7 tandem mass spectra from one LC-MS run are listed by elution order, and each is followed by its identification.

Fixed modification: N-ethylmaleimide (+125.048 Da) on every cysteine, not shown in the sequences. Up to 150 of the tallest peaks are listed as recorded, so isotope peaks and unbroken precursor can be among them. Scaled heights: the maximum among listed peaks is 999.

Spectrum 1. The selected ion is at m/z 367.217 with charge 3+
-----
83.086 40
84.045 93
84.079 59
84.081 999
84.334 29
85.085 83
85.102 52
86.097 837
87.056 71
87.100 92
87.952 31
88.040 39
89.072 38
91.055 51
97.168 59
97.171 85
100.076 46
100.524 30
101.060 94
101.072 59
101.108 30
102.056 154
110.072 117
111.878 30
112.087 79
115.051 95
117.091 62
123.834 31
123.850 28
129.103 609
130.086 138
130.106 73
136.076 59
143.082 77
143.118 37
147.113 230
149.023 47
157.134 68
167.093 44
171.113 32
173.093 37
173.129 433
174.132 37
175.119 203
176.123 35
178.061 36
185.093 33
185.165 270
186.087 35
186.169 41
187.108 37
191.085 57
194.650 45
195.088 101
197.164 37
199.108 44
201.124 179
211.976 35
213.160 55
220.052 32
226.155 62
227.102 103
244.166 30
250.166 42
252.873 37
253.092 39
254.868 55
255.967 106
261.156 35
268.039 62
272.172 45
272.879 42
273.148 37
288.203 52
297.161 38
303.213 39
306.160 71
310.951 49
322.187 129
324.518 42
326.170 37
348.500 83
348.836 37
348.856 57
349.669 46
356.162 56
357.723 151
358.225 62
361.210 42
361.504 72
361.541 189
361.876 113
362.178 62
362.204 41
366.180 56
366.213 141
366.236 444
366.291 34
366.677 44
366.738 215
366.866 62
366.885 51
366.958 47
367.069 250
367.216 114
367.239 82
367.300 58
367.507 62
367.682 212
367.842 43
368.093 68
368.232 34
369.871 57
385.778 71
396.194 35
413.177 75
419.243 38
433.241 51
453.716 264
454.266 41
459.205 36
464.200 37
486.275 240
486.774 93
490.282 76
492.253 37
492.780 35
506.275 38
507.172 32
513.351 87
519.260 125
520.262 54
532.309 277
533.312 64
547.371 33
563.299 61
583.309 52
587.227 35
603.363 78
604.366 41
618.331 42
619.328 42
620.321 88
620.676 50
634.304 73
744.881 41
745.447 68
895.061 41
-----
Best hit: KPEVEEKIK
Chance of being right: 0.99
Labelled peaks: 147.113 y1 | 194.650 y3^2 | 745.447 y6 | 486.275 y8^2 | 324.518 y8^3 | 226.155 b2 | 454.266 b4 | 583.309 b5 | 129.103 y1-H2O | 130.086 y1-NH3 | 250.166 y4-H2O^2 | 101.108 a1 | 361.210 precursor-H2O^3 | 361.541 precursor-NH3^3 | 367.216 precursor^3 | 84.045 imm E-H2O | 84.081 imm K-NH3 | 86.097 imm L/I | 102.056 imm E | 85.085 imm K-NH3 iso1 | 87.100 imm L/I iso1 | 130.106 y1-H2O iso1 | 361.876 precursor-NH3^3 iso1 | 486.774 y8^2 iso1

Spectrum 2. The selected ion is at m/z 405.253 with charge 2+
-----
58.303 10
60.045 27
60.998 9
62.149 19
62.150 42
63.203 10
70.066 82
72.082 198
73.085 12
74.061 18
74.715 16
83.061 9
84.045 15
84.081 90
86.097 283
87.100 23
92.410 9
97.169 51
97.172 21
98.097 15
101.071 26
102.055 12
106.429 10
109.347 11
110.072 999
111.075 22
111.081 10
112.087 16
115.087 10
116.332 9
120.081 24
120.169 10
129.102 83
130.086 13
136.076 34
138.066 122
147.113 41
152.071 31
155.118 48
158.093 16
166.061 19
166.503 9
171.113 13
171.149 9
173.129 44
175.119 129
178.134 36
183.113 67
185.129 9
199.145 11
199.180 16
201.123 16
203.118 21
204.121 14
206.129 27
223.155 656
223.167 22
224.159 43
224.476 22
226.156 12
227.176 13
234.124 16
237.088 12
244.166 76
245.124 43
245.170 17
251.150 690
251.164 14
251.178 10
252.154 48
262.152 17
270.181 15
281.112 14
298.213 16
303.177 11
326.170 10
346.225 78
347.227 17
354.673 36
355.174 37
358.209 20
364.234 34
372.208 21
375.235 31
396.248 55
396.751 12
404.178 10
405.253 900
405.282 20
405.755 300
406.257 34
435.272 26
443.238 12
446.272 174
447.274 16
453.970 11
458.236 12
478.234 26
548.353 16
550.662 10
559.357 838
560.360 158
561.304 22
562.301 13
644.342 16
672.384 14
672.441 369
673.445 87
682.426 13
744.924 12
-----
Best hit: HLLAISR
Chance of being right: 0.99
Labelled peaks: 175.119 y1 | 262.152 y2 | 375.235 y3 | 446.272 y4 | 559.357 y5 | 672.441 y6 | 251.150 b2 | 364.234 b3 | 435.272 b4 | 548.353 b5 | 158.093 y1-NH3 | 245.124 y2-NH3 | 358.209 y3-NH3 | 346.225 b3-H2O | 223.155 a2 | 396.248 precursor-H2O^2 | 405.253 precursor^2 | 173.129 int. IS-CO | 183.113 int. IS-H2O | 185.129 int. LA | 199.180 int. LL-CO | 201.123 int. IS | 227.176 int. LL | 298.213 int. LLA | 60.045 imm S | 86.097 imm L/I | 110.072 imm H | 112.087 imm R-NH3 | 87.100 imm L/I iso1 | 111.075 imm H iso1 | 224.159 a2 iso1 | 252.154 b2 iso1 | 347.227 b3-H2O iso1 | 396.751 precursor-H2O^2 iso1 | 405.755 precursor^2 iso1 | 406.257 precursor^2 iso2 | 447.274 y4 iso1 | 560.360 y5 iso1 | 673.445 y6 iso1

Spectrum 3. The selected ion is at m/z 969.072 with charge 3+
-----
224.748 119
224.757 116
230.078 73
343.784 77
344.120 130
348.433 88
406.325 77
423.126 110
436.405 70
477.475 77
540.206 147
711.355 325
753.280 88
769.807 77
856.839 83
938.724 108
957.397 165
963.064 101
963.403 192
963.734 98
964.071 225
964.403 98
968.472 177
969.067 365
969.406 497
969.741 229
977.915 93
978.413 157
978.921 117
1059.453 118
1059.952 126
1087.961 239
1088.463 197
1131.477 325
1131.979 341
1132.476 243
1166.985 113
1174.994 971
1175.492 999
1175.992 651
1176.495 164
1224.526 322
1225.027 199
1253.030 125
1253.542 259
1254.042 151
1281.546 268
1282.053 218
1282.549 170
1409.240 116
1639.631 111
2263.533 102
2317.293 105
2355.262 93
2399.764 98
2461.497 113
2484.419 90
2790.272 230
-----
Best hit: GGNDGGVSSGYSSNYRDNYEDSPSHQR
Chance of being right: 0.90
Labelled peaks: 711.355 y6 | 977.915 y16^2 | 1059.453 y17^2 | 1087.961 y18^2 | 1131.477 y19^2 | 1174.994 y20^2 | 1224.526 y21^2 | 1253.030 y22^2 | 1281.546 y23^2 | 344.120 b4 | 540.206 b7-NH3 | 963.064 precursor-H2O^3 | 969.067 precursor^3 | 230.078 int. ND | 963.403 precursor-H2O^3 iso1 | 963.734 precursor-H2O^3 iso2 | 964.071 precursor-H2O^3 iso3 | 969.406 precursor^3 iso1 | 969.741 precursor^3 iso2 | 978.413 y16^2 iso1 | 978.921 y16^2 iso2 | 1059.952 y17^2 iso1 | 1088.463 y18^2 iso1 | 1131.979 y19^2 iso1 | 1132.476 y19^2 iso2 | 1175.492 y20^2 iso1 | 1175.992 y20^2 iso2 | 1176.495 y20^2 iso3 | 1225.027 y21^2 iso1 | 1253.542 y22^2 iso1 | 1254.042 y22^2 iso2 | 1282.053 y23^2 iso1 | 1282.549 y23^2 iso2

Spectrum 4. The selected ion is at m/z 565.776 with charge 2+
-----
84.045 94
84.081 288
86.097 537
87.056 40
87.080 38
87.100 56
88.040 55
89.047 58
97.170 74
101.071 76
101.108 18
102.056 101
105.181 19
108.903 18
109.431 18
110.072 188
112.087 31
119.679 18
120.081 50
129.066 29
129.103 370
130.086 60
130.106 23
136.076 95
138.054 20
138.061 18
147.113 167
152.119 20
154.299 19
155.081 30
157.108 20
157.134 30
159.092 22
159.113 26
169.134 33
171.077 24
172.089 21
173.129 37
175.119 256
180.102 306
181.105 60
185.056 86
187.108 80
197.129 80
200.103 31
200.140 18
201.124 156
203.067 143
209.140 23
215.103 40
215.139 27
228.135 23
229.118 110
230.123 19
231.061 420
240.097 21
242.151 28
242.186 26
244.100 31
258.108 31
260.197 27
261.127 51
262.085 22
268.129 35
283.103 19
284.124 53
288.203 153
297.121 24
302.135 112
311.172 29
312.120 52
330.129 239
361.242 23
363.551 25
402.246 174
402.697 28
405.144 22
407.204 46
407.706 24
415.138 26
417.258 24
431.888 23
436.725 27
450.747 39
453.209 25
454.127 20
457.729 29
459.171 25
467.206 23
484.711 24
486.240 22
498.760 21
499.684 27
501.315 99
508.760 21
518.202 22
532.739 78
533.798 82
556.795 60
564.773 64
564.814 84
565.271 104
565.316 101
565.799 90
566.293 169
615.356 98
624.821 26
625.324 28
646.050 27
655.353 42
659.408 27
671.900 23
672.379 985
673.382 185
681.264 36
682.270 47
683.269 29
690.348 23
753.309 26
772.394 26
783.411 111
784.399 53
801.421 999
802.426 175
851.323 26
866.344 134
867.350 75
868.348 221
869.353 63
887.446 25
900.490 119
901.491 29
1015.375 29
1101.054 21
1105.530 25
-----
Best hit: DDVEGNVNLR
Chance of being right: 0.99
Labelled peaks: 175.119 y1 | 288.203 y2 | 402.246 y3 | 501.315 y4 | 615.356 y5 | 672.379 y6 | 801.421 y7 | 900.490 y8 | 450.747 y8^2 | 231.061 b2 | 330.129 b3 | 459.171 b4 | 157.108 y1-H2O | 655.353 y6-NH3 | 783.411 y7-H2O | 784.399 y7-NH3 | 312.120 b3-H2O | 88.040 a1 | 203.067 a2 | 302.135 a3 | 187.108 int. DV-CO | 200.140 int. NL-CO | 201.124 int. VE-CO | 215.103 int. DV | 228.135 int. NL | 229.118 int. VE | 84.045 imm E-H2O | 86.097 imm L/I | 87.056 imm N | 102.056 imm E | 112.087 imm R-NH3 | 87.100 imm L/I iso1 | 230.123 int. VE iso1 | 673.382 y6 iso1 | 802.426 y7 iso1 | 901.491 y8 iso1

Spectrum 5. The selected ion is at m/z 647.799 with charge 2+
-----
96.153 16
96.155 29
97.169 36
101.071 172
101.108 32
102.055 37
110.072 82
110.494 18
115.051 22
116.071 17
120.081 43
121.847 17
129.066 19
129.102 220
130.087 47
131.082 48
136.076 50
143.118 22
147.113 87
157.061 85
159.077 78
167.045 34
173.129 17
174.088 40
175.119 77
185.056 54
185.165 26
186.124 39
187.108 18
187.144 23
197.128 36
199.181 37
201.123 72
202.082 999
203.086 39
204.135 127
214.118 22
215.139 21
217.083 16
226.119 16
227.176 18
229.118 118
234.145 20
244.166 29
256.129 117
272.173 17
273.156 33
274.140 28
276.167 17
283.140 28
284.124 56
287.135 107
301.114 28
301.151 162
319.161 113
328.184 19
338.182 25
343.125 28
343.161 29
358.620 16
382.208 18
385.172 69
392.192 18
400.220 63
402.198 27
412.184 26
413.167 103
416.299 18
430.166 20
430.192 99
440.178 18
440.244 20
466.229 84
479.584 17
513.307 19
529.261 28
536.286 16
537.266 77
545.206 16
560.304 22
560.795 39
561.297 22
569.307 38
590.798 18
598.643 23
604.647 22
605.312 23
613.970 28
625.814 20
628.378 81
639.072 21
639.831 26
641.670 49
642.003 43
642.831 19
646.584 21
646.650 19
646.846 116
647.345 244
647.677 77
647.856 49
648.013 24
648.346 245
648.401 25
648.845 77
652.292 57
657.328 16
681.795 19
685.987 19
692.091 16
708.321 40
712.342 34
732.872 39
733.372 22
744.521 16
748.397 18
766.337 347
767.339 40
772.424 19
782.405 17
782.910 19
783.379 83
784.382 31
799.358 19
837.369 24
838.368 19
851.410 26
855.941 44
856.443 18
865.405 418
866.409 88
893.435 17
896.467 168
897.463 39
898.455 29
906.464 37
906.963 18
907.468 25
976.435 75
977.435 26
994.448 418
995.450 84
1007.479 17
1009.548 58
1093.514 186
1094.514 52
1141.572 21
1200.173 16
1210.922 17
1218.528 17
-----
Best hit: SNVEVNDAFDGK
Chance of being right: 0.99
Labelled peaks: 147.113 y1 | 204.135 y2 | 319.161 y3 | 466.229 y4 | 537.266 y5 | 652.292 y6 | 766.337 y7 | 865.405 y8 | 994.448 y9 | 1093.514 y10 | 202.082 b2 | 301.151 b3 | 430.192 b4 | 529.261 b5 | 976.435 b9 | 129.102 y1-H2O | 130.087 y1-NH3 | 186.124 y2-H2O | 187.108 y2-NH3 | 185.056 b2-NH3 | 283.140 b3-H2O | 284.124 b3-NH3 | 412.184 b4-H2O | 413.167 b4-NH3 | 174.088 a2 | 273.156 a3 | 402.198 a4 | 201.123 int. VE-CO | 214.118 int. NV | 229.118 int. VE | 301.114 int. NDA | 328.184 int. VEV | 343.161 int. NVE | 101.108 imm K | 102.055 imm E | 120.081 imm F | 203.086 b2 iso1 | 767.339 y7 iso1 | 866.409 y8 iso1 | 977.435 b9 iso1 | 995.450 y9 iso1 | 1094.514 y10 iso1

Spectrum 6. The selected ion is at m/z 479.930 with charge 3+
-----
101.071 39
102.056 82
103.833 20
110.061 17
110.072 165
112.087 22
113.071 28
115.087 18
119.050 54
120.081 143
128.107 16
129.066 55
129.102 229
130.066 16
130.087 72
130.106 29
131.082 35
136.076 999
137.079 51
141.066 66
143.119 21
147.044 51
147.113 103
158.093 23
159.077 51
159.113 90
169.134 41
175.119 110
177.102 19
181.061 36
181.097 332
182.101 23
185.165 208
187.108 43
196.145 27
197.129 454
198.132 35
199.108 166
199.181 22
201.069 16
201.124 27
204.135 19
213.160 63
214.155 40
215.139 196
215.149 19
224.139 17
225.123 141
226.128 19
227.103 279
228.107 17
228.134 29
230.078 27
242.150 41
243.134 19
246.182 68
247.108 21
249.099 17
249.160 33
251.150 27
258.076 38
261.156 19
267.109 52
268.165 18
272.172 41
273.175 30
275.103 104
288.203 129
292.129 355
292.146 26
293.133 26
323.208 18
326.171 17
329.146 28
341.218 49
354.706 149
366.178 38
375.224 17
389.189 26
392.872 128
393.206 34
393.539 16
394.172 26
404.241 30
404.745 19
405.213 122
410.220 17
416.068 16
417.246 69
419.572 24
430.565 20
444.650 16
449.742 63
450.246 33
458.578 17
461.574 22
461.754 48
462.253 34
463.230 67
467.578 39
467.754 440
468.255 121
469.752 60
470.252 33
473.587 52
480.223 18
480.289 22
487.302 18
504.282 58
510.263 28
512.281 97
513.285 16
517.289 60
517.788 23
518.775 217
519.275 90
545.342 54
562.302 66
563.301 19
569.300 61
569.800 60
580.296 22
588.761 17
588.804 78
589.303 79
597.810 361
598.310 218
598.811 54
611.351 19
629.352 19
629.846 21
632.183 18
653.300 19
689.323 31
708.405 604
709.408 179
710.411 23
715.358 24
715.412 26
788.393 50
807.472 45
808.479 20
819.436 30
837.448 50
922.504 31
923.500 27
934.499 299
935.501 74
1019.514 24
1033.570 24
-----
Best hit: YQLVPEPVHEVK
Chance of being right: 0.99
Labelled peaks: 147.113 y1 | 246.182 y2 | 375.224 y3 | 512.281 y4 | 611.351 y5 | 708.405 y6 | 354.706 y6^2 | 837.448 y7 | 934.499 y8 | 467.754 y8^2 | 1033.570 y9 | 517.289 y9^2 | 292.129 b2 | 405.213 b3 | 504.282 b4 | 129.102 y1-H2O | 130.087 y1-NH3 | 819.436 y7-H2O | 410.220 y7-H2O^2 | 629.352 y11-NH3^2 | 275.103 b2-NH3 | 326.171 int. VPE | 341.218 int. QLV | 366.178 int. VHE | 463.230 int. EPVH | 562.302 int. PVHEV | 689.323 int. PEPVHE | 101.071 imm Q | 102.056 imm E | 110.072 imm H | 136.076 imm Y | 130.106 y1-H2O iso1 | 137.079 imm Y iso1 | 293.133 b2 iso1 | 468.255 y8^2 iso1 | 513.285 y4 iso1 | 517.788 y9^2 iso1 | 563.301 int. PVHEV iso1 | 709.408 y6 iso1 | 710.411 y6 iso2 | 935.501 y8 iso1
Likely co-fragmented peptide: ELGTNDVYKELR (3+), giving 175.119 y1 | 243.134 b2 | 288.203 y2 | 417.246 y3 | 545.342 y4 | 807.472 y6 | 922.504 y7

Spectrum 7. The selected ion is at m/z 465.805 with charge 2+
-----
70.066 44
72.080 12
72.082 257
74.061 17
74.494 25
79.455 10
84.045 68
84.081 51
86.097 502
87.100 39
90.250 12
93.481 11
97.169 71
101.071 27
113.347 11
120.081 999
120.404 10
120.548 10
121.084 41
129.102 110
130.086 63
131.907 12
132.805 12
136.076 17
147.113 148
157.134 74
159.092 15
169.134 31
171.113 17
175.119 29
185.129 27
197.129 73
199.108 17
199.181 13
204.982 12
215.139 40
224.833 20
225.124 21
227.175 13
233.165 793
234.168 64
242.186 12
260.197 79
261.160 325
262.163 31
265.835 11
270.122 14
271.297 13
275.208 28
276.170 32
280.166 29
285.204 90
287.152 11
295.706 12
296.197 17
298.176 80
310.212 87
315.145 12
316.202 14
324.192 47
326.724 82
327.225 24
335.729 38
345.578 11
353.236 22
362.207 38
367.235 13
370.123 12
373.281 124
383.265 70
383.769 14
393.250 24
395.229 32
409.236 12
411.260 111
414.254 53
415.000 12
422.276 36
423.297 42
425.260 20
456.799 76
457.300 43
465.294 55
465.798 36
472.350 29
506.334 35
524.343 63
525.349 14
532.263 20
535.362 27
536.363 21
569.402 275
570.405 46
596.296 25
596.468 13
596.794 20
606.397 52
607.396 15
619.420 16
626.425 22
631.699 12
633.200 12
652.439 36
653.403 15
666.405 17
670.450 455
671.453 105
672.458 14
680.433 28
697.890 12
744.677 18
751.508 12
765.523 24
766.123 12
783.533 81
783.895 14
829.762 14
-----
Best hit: FLTPVILK
Chance of being right: 0.99
Labelled peaks: 147.113 y1 | 260.197 y2 | 373.281 y3 | 472.350 y4 | 569.402 y5 | 285.204 y5^2 | 670.450 y6 | 335.729 y6^2 | 783.533 y7 | 261.160 b2 | 362.207 b3 | 129.102 y1-H2O | 130.086 y1-NH3 | 242.186 y2-H2O | 652.439 y6-H2O | 326.724 y6-H2O^2 | 765.523 y7-H2O | 383.265 y7-H2O^2 | 653.403 b6-H2O | 233.165 a2 | 456.799 precursor-H2O^2 | 169.134 int. PV-CO | 171.113 int. TP-CO | 197.129 int. PV | 199.108 int. TP | 199.181 int. IL-CO | 215.139 int. LT | 227.175 int. IL | 280.166 int. TPV-H2O | 298.176 int. TPV | 310.212 int. PVI | 411.260 int. LTPV | 423.297 int. PVIL | 70.066 imm P | 72.082 imm V | 74.061 imm T | 84.081 imm K-NH3 | 86.097 imm L/I | 120.081 imm F | 87.100 imm L/I iso1 | 121.084 imm F iso1 | 234.168 a2 iso1 | 262.163 b2 iso1 | 327.225 y6-H2O^2 iso1 | 383.769 y7-H2O^2 iso1 | 457.300 precursor-H2O^2 iso1 | 570.405 y5 iso1 | 671.453 y6 iso1 | 672.458 y6 iso2

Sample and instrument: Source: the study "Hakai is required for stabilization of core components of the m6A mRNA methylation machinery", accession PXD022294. Sample: Drosophila melanogaster. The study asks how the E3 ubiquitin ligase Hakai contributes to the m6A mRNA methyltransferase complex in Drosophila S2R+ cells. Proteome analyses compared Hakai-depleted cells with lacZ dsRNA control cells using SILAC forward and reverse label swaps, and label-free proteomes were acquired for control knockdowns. Conditions of this sample: strain: S2R+; material: cells; genotype: control knockdown (lacZ dsRNA). enzyme=trypsin. Which instrument and fragmentation? Q Exactive Plus and HCD.